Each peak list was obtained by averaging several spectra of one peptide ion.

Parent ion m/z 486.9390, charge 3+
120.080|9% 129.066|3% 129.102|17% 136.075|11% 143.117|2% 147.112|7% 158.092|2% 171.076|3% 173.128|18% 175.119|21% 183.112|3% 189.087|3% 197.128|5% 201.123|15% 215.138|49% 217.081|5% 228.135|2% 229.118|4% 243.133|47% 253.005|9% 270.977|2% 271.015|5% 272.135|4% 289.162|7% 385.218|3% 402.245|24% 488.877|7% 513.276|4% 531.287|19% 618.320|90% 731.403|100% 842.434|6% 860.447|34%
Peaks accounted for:
175.119	y1
289.162	y2
402.245	y3
531.287	y4
618.320	y5
731.403	y6
860.447	y7
158.092	y1-NH3
272.135	y2-NH3
385.218	y3-NH3
513.276	y4-H2O
842.434	y7-H2O
173.128	IS-CO internal
183.112	IS-H2O internal
189.087	SE-CO internal
201.123	IS internal
215.138	IE-CO internal
217.081	SE internal
228.135	LN internal
243.133	IE internal
Interpretation: RNSKIEISELNR
P(correct): 99%
Chemical formula: C60H107N21O21
Theoretical neutral mass: 1457.7950 Da
Share of listed intensity explained: 84%
Species: Homo sapiens

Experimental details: The sample is from Homo sapiens. Fragment ions were generated by HCD.